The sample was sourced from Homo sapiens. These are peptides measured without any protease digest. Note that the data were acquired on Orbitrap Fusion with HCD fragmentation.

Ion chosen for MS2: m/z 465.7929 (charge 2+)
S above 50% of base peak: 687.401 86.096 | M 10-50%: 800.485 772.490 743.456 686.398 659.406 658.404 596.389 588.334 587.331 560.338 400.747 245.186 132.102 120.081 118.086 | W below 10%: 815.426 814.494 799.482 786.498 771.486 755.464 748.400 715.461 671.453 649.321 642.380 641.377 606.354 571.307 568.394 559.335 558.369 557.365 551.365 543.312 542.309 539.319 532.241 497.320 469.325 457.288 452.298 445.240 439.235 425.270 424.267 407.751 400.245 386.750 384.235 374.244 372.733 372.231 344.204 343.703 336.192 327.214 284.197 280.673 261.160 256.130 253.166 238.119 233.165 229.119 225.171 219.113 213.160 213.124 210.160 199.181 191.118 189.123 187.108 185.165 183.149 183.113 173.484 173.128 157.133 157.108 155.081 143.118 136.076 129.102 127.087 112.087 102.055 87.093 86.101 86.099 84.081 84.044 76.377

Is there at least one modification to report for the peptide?
None.

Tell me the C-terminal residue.
Leucine or isoleucine (L/I)

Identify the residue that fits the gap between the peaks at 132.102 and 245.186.
The peaks are 113.084 apart, matching leucine or isoleucine (L/I) with residue mass 113.084.

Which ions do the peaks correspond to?
y(1) +L: 132.102
y(2) +L: 245.186
b(3) +RLG: 327.214
b(4) +P: 424.267
b(5) +Y: 587.331
b(6) +V: 686.398
b(6)++: 343.703
b(7) +L: 799.482
b(7)++: 400.245
b(2)-NH3: 253.166
a(5): 559.335
a(6): 658.404
a(7): 771.486
L/I immonium: 86.096
R-NH3 immonium: 112.087
Y immonium: 136.076

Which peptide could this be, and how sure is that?
#1 RLGPYVLL 90%

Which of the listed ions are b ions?
b3, b4, b5, b6 and b7.